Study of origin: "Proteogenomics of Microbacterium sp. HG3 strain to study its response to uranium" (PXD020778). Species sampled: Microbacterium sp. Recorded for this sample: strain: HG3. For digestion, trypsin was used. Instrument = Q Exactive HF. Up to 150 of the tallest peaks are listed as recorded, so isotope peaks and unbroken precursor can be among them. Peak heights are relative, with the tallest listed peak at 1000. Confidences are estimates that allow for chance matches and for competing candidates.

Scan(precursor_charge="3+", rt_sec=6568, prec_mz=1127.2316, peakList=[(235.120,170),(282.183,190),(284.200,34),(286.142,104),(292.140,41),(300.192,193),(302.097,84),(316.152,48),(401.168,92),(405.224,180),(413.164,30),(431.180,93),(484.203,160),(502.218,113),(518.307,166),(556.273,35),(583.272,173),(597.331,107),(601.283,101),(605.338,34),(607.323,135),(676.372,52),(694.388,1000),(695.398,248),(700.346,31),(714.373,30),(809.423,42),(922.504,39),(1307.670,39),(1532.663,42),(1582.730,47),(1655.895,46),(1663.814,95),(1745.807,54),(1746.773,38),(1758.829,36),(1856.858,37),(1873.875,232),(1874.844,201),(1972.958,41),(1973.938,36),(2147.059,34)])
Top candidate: VISLDDAVGAYETFDQGSANKYIIDPHGLISA
Confidence in the match: 90%
Modified residues: none | Molecular formula: C151H231N37O51 | Calculated monoisotopic mass: 3378.6620 Da | Matched intensity: 61% | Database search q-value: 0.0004 | Stretches of unproven order: V1-S3, L4-A7, V8-E12, T13-Q16, G17-I23, H27-A32
What each peak is:
597.33,y6
694.39,y7
809.42,y8
922.50,y9
1655.90,y16
2147.06,y20
300.19,b3
714.37,b7
676.37,y7-H2O
282.18,b3-H2O
284.20,internal-GLI
286.14,internal-DAV
292.14,internal-PHG
302.10,internal-DDA
316.15,internal-SLD
401.17,internal-DDAV
405.22,internal-PHGL
431.18,internal-SLDD
518.31,internal-PHGLI
605.34,internal-PHGLIS
695.40,y7 isotope